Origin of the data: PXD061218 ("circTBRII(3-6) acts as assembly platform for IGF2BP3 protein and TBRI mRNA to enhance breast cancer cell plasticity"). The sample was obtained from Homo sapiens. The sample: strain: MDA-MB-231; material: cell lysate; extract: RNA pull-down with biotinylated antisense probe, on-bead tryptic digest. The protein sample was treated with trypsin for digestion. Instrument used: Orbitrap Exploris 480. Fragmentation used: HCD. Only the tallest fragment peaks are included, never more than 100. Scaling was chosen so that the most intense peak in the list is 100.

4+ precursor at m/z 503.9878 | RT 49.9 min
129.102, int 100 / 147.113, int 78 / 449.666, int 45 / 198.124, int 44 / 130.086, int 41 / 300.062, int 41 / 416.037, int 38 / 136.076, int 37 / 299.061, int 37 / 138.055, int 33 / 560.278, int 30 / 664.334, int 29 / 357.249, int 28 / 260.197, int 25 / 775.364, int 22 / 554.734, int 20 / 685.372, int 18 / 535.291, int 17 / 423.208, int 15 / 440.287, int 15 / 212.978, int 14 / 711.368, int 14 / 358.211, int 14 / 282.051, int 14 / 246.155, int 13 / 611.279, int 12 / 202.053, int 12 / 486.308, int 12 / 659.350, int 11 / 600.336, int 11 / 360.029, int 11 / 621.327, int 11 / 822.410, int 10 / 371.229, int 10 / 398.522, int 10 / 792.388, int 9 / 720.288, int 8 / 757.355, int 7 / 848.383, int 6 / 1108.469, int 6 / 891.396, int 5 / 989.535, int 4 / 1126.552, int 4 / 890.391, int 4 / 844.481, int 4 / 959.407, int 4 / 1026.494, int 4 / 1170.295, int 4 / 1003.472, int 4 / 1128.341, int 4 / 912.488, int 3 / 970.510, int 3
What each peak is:
y1: 147.11
y2: 260.20
y4: 535.29
y5: 664.33
y6: 792.39
b6: 720.29
b7: 848.38
b9: 1108.47
b9²⁺: 554.73
b10²⁺: 611.28
y1-H2O: 129.10
y1-NH3: 130.09
y3-NH3: 371.23
y5-CH4SO: 600.34
y6-NH3: 775.36
Candidate: AM(ox)KDEEKMELQEM(ox)QLK [50%]; or AM(ox)KDEEKMEIQEM(ox)QLK [50%]